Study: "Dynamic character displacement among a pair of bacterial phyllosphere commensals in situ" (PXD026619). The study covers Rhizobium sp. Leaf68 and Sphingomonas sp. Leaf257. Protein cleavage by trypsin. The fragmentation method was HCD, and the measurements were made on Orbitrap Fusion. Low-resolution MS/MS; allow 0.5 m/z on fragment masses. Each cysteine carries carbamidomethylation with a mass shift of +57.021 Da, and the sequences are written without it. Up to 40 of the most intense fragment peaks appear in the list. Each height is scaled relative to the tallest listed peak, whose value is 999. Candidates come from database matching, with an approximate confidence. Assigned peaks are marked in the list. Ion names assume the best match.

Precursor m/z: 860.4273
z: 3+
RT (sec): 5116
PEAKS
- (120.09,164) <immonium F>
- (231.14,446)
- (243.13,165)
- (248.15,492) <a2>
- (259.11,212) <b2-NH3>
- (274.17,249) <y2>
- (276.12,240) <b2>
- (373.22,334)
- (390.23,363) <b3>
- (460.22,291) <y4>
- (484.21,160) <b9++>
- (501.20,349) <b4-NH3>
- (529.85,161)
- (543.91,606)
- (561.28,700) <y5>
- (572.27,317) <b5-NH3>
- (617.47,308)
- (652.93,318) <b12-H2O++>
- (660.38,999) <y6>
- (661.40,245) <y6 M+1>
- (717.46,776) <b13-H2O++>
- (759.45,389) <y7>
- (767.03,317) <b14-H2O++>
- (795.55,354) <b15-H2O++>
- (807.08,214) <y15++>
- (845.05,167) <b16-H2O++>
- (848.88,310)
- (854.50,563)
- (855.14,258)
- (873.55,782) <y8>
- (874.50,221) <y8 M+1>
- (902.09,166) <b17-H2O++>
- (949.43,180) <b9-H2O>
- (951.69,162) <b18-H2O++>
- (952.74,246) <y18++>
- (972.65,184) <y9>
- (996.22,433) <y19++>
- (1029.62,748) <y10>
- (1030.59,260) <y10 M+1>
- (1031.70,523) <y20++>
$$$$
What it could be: {"QFNQASYGAHFAEVGVNVVTGEVR": "99%"}
Mass error: +1.4 ppm | Share of listed intensity explained: 78% | Residues whose order the peaks leave open: Q1-F2, Y7-A9, H10-V14, G21-E22, V23-R24